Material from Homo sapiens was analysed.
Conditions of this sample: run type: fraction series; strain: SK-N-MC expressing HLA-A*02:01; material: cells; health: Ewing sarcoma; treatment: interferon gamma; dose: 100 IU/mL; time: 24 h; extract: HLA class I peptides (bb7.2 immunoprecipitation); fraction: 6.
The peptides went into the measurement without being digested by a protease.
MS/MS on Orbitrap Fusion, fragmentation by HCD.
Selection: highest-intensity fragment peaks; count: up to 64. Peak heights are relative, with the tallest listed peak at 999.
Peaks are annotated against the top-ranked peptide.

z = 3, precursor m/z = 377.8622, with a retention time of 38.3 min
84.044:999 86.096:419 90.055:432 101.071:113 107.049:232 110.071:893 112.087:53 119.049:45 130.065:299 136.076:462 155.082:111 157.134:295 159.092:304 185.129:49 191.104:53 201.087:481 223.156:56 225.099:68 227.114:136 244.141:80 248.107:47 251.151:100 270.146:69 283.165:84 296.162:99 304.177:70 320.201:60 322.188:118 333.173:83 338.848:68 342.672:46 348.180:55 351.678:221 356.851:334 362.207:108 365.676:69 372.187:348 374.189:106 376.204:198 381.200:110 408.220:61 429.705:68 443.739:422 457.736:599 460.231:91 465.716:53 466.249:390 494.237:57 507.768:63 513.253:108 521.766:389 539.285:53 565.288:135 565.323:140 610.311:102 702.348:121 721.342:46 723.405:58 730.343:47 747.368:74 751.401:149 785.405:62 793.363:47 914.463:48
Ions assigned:
  84.044 imm. Q-NH3
  86.096 imm. L/I
  90.055 y1
  101.071 imm. Q
  110.071 imm. H
  112.087 imm. R-NH3
  136.076 imm. Y
  157.134 a2
  159.092 imm. W
  185.129 b2
  201.087 y2-NH3
  223.156 int(LH-CO)
  225.099 int(HS)
  244.141 int(SR)
  251.151 int(LH)
  283.165 b5++
  304.177 b3-H2O
  322.188 b3
  372.187 p-NH3+++
  376.204 b6++
  381.200 int(HSR)
  457.736 b7++
  465.716 y7-NH3++
  513.253 b8-NH3++
  521.766 b8++
  565.323 b5
  723.405 a6
  751.401 b6
  793.363 y6-NH3
  914.463 b7
Peptide: ALHSRWYQA, probability 99%
Molecular formula: C52H74N16O13 | Calculated mass: 1130.5621 Da | Matched intensity: 64% | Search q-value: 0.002 | Neutral mass: 1130.565 Da | Stretches of unproven order: A1-L2, S4-R5